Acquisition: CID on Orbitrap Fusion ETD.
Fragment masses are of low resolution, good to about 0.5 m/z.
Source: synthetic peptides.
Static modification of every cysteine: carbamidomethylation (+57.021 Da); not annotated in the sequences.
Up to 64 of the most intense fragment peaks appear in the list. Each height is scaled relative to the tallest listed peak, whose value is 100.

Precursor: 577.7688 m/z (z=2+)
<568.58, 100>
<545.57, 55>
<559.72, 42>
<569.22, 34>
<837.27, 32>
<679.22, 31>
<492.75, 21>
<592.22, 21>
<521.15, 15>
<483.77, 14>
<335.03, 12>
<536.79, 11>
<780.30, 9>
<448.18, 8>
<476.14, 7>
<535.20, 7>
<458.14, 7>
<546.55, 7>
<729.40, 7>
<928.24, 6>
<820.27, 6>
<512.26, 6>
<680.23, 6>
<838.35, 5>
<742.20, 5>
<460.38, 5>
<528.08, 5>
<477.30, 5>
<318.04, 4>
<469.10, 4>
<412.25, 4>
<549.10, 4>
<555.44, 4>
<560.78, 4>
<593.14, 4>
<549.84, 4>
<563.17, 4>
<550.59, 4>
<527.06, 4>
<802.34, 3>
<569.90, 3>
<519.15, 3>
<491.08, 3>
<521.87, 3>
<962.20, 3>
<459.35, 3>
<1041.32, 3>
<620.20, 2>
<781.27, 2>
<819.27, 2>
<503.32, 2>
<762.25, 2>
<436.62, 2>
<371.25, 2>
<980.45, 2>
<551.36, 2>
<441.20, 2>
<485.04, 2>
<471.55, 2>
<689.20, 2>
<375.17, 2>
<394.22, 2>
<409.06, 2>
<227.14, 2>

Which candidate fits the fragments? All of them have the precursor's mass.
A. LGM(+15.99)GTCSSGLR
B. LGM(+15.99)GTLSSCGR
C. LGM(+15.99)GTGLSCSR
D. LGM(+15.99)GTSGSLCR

Option D, LGM(+15.99)GTSGSLCR. For the b and y ions, the match counts are 11 for A, 10 for B, 10 for C and 17 for D.

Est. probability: 0.99
Labelled peaks: 335.03 y2 | 448.18 y3 | 535.20 y4 | 592.22 y5 | 679.22 y6 | 780.30 y7 | 837.27 y8 | 492.75 y9++ | 1041.32 y10 | 521.15 y10++ | 375.17 b4 | 476.14 b5 | 563.17 b6 | 620.20 b7 | 980.45 b10 | 762.25 y7-H2O | 819.27 y8-H2O | 483.77 y9-H2O++ | 458.14 b5-H2O | 689.20 b8-H2O | 802.34 b9-H2O | 568.58 precursor-H2O++ | 593.14 y5 isotope | 680.23 y6 isotope | 781.27 y7 isotope | 838.35 y8 isotope